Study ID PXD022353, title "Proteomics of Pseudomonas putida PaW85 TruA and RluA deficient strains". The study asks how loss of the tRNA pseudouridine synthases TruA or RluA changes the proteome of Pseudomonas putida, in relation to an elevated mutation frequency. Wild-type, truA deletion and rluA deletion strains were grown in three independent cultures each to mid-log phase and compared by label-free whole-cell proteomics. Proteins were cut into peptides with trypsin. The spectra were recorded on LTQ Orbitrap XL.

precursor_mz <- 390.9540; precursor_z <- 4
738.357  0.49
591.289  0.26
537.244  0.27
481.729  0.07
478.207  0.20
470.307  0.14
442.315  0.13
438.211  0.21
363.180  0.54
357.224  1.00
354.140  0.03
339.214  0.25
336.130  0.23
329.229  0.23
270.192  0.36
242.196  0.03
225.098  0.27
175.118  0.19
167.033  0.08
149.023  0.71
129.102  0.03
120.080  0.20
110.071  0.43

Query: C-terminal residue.
Arginine [R].

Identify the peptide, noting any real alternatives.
{"RLSIESHFIDGMR": "firm, 99%"}

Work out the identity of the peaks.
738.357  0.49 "y(6)"
591.289  0.26 "y(5)"
537.244  0.27 "y(9)-H2O(2+)"
481.729  0.07 "y(8)(2+)"
478.207  0.20 "y(4)"
470.307  0.14 "b(4)"
442.315  0.13 "a(4)"
438.211  0.21 "y(7)(2+)"
363.180  0.54 "y(3)"
357.224  1.00 "b(3)"
354.140  0.03 "ESH internal"
339.214  0.25 "b(3)-H2O"
336.130  0.23 "ESH-H2O internal"
329.229  0.23 "a(3)"
270.192  0.36 "b(2)"
242.196  0.03 "a(2)"
225.098  0.27 "SH internal"
175.118  0.19 "y(1)"
167.033  0.08 "?"
149.023  0.71 "?"
129.102  0.03 "?"
120.080  0.20 "imm. F"
110.071  0.43 "imm. H"

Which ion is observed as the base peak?
m/z 357.224 is identified as b(3), representing the first 3 residues (RLS), charge 1+.